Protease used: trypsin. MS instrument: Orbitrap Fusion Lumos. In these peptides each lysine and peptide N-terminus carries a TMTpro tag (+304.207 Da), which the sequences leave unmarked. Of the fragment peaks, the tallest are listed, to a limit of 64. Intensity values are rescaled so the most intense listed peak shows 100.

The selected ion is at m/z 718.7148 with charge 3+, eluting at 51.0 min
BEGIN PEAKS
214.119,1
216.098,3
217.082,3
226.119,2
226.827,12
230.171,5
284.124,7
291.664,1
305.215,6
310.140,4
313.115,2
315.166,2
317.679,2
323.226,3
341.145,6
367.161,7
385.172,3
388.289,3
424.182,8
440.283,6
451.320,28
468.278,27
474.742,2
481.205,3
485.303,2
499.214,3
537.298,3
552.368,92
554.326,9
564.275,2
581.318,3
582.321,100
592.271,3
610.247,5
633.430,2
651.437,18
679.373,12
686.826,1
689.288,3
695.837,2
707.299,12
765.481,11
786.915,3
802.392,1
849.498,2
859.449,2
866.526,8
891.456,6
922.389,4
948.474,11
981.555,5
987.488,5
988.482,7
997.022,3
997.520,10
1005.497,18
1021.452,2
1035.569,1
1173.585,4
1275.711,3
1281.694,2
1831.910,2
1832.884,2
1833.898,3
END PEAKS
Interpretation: YNPPN(+0.98)GGPADTNVTK
Confidence in the match: 0.95
Not ruled out: none close
Elemental formula: C82[13C]14H150N20[15N]4O31; Monoisotopic mass: 2153.1250 Da; Mass error: -1.1 ppm; Explained intensity: 79%; Backbone bonds with an ion: 12 of 14; Stretches of unproven order: P4-N5, P8-A9
Annotation:
- internal-NV, 214.119
- internal-TN, 216.098
- internal-DT, 217.082
- internal-GPA, 226.119
- internal-PAD, 284.124
- intact tag, 305.215
- internal-PPN(+0.98), 310.140
- internal-TNV, 315.166
- internal-GPAD, 341.145
- internal-PPN(+0.98)G, 367.161
- internal-PADT, 385.172
- internal-NPPN(+0.98), 424.182
- a1, 440.283
- y1, 451.320
- b1, 468.278
- internal-PADTN, 499.214
- y2, 552.368
- a2, 554.326
- b2, 582.321
- y3-H2O, 633.430
- y3, 651.437
- b3, 679.373
- y4, 765.481
- y13^2+, 786.915
- y5-NH3, 849.498
- y5, 866.526
- b5, 891.456
- b6, 948.474
- y6, 981.555
- b7-H2O, 987.488
- b7, 1005.497
- y7-NH3, 1035.569
- b9, 1173.585